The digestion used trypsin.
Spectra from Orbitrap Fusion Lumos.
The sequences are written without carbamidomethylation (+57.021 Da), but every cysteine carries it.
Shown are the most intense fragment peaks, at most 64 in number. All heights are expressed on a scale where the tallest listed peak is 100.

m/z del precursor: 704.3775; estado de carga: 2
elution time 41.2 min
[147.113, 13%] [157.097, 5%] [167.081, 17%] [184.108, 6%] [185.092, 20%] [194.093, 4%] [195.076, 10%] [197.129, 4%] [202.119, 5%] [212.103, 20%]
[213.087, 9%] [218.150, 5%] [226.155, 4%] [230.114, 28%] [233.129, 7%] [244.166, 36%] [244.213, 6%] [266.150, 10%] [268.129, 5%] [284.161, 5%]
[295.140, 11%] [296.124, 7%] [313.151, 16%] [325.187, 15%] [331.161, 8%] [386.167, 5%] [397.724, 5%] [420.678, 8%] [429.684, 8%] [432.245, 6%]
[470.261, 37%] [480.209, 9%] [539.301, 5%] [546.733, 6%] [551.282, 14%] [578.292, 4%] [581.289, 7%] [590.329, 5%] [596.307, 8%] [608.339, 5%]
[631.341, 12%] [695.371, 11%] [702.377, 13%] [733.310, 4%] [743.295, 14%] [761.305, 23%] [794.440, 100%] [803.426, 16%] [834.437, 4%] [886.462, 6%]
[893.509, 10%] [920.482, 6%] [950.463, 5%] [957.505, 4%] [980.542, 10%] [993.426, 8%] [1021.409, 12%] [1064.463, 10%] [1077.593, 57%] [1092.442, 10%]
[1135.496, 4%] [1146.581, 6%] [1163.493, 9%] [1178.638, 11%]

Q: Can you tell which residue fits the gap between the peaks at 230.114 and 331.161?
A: Subtraction gives 101.047, which matches the residue mass of threonine (T) (101.048).

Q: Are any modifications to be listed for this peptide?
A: No, none.

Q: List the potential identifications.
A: QTTPSVPVQPEPK (0.99)

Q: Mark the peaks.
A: 147.113: y1 +K, 244.166: y2 +P, 470.261: y4 +PE, 794.440: y7 +PVQ, 397.724: y7^2+, 893.509: y8 +V, 980.542: y9 +S, 1077.593: y10 +P, 539.301: y10^2+, 1178.638: y11 +T, 230.114: b2 +QT, 331.161: b3 +T, 226.155: y2-18, 581.289: y5-17, 631.341: y12-18^2+, 212.103: b2-18, 213.087: b2-17, 313.151: b3-18, 596.307: b6-18, 920.482: b9-18, 1146.581: b11-18, 202.119: a2, 695.371: prec-18^2+, 157.097: PS-28 internal, 167.081: PS-18 internal, 185.092: PS internal, 197.129: VP internal, 266.150: PSV-18 internal, 284.161: PSV internal, 325.187: PVQ internal, 551.282: PVQPE internal, 608.339: PSVPVQ internal
Further peaks fit a co-eluting peptide: ADRDESSPYAAM[Oxidation]TAAQDVAK (3+, m/z 704.99): 218.150: y2, 432.245: y4, 702.377: y7, 761.305: b7, 803.426: y8, 950.463: y9, 1163.493: b11